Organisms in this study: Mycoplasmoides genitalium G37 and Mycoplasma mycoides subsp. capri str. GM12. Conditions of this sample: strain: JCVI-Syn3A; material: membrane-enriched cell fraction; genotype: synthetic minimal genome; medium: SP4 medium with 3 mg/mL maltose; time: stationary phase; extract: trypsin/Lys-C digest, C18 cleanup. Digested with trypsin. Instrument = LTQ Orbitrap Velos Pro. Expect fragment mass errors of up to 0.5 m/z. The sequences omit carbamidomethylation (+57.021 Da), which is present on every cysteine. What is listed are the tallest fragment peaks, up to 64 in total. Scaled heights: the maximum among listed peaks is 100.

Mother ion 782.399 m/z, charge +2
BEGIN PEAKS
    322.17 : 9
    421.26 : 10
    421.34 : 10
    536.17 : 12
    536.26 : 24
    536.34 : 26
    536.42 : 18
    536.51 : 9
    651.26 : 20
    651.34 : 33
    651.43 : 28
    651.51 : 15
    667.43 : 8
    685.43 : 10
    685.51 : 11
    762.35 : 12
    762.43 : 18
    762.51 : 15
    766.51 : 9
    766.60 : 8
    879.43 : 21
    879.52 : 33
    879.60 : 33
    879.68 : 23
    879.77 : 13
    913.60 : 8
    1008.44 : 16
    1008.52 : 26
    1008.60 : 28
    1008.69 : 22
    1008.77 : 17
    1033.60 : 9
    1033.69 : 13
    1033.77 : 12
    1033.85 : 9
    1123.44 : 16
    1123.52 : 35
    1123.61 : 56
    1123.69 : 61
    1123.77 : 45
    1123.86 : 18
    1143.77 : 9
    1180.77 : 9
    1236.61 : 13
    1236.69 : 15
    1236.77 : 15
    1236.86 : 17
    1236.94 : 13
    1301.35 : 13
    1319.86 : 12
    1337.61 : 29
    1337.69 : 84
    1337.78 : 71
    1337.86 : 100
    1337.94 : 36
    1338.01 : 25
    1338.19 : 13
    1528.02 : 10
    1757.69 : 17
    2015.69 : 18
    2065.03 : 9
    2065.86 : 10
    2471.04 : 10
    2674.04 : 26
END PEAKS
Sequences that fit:
1. IITLDEVEDDVFR	0.90
Mods: none
Formula: C69H110N16O25
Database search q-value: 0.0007
Marked peaks:
322.17,y2
421.26,y3
536.34,y4
651.34,y5
879.60,y7
1008.60,y8
1123.69,y9
1236.86,y10
1337.86,y11
685.51,b6
913.60,b8
1143.77,b10
762.43,y6-H2O
1319.86,y11-H2O
667.43,b6-H2O
766.51,b7-H2O